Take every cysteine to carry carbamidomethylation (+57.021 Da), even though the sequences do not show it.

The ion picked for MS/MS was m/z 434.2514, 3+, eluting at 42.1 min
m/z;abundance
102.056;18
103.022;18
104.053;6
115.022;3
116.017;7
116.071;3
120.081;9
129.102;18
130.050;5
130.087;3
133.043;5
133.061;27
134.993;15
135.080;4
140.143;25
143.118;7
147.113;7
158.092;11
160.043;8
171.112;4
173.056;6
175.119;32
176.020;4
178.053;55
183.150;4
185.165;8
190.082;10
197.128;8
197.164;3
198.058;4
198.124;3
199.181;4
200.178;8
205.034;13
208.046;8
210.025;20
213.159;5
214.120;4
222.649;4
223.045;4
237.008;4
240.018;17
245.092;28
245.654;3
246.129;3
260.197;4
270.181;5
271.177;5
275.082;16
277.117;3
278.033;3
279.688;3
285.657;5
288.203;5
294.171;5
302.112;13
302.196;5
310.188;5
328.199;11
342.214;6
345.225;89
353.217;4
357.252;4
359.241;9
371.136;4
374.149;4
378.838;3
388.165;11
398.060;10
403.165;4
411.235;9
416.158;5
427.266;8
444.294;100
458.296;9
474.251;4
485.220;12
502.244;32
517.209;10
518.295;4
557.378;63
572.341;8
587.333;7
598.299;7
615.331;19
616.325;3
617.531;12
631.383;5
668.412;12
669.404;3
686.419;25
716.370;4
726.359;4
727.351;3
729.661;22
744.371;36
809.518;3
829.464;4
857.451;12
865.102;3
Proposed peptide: KVNCLEIVGLR (0.99)
PTMs: only the fixed ones; Formula: C56H101N17O16S; Calculated mass: 1299.7333 Da; Error: -0.7 ppm; Share of listed intensity explained: 54%; Cleavages seen: 8 of 10; Residues whose order the peaks leave open: K1-N3
Annotation: y4+ = 444.294, y3+ = 345.225, y5+ = 557.378, b6+ = 744.371, b4+ = 502.244, y1+ = 175.119, y6+ = 686.419, b5+ = 615.331, E immonium = 102.056, int NC = 275.082, b4-NH3+ = 485.220, y6-H2O+ = 668.412, b7+ = 857.451, y1-NH3+ = 158.092, int NCL = 388.165, y3-NH3+ = 328.199, int NCLE = 517.209, y4-NH3+ = 427.266, int IV-CO = 185.165, a2+ = 200.178, a5+ = 587.333, int GL-CO = 143.118, b5-NH3+ = 598.299, b3+ = 342.214, y2-NH3+ = 271.177, C(cam) immonium = 133.043, y2+ = 288.203, int IVG = 270.181, int IV = 213.159, int GL = 171.112, a4+ = 474.251, y4++ = 222.649, int CLE = 403.165, int VNC = 374.149, int VN = 214.120, a7+ = 829.464, b6-H2O+ = 726.359, b6-NH3+ = 727.351

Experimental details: Proteins were proteolysed with trypsin. Setup: Q Exactive, HCD.